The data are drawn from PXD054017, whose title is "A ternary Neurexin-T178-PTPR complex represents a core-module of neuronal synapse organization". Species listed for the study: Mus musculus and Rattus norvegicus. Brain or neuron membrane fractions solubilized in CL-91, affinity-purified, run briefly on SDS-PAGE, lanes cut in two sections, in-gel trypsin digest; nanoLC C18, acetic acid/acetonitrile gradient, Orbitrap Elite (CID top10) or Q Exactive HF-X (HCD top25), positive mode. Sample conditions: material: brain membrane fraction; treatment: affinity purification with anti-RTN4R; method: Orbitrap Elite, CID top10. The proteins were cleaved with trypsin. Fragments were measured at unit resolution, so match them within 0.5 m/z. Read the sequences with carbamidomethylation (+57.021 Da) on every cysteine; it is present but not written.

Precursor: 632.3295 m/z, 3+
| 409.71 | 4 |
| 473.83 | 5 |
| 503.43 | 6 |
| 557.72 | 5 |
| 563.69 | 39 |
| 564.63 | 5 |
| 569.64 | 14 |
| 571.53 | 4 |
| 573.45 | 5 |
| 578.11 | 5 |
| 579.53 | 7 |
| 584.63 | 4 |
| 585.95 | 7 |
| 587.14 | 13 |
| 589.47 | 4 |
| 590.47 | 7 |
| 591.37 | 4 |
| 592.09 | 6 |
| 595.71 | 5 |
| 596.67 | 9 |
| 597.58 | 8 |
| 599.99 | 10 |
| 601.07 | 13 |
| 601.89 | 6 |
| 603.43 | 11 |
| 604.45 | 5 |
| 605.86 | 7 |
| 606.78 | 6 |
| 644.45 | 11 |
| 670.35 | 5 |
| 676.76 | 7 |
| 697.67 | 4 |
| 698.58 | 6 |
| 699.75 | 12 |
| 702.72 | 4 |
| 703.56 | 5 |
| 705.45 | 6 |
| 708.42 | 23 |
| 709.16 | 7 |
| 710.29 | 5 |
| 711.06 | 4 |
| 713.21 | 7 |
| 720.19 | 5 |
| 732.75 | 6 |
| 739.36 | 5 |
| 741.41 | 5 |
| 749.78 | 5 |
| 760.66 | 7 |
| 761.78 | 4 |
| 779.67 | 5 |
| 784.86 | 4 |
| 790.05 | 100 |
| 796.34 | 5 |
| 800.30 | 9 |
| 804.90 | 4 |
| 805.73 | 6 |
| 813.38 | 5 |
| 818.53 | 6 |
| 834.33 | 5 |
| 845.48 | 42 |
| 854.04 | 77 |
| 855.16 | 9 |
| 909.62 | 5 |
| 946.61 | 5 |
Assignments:
503.43 → y4
569.64 → y14^3
587.14 → y10^2
596.67 → b10^2
603.43 → y15^3
644.45 → y11^2 or b11-H2O^2
703.56 → y6
708.42 → y12^2
790.05 → y13^2
818.53 → y7
854.04 → y14^2
946.61 → y8
Possible sequences:
* STQYQDLLQDLSEKVK [confident, 99%]
Mods: none
Chemical formula: C82H135N21O30
Calculated mass: 1893.9684 Da
Matched intensity: 43%